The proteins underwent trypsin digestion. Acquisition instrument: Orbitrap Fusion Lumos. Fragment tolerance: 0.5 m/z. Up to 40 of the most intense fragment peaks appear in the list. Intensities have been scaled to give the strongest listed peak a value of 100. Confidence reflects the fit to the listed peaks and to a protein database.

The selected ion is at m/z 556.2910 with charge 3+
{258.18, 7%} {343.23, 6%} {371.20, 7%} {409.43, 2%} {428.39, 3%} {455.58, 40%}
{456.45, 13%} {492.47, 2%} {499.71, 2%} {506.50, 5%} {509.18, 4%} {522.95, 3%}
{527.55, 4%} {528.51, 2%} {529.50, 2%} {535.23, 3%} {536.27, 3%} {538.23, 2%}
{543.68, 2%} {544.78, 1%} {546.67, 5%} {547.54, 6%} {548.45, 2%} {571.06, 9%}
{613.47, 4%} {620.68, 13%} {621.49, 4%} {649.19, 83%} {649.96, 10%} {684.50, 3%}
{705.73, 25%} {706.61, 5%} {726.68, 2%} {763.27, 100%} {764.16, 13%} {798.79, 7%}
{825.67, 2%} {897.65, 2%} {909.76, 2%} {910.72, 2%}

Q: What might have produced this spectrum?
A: AADLGVESVVIGM[+15.9949]PHR, fairly high; alternatively AADLGVDSIVIGM[+15.9949]PHR, very low
More than one sequence is compatible with the scan.

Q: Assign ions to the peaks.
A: b3 (258.18) | b4 (371.20) | y3 (409.43) | b5 (428.39) | y9 2+ (506.50) | b6 (527.55) | b6 isotope (528.51) | b12-H2O 2+ (547.54) | y10 2+ (571.06) | y5 (613.47) | y11 2+ (620.68) | y12 2+ (649.19) | y13 2+ (705.73) | y14 2+ (763.27) | y15 2+ (798.79) | y7 (825.67)

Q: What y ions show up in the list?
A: y3, y5, y7, y9, y10, y11, y12, y13, y14 and y15.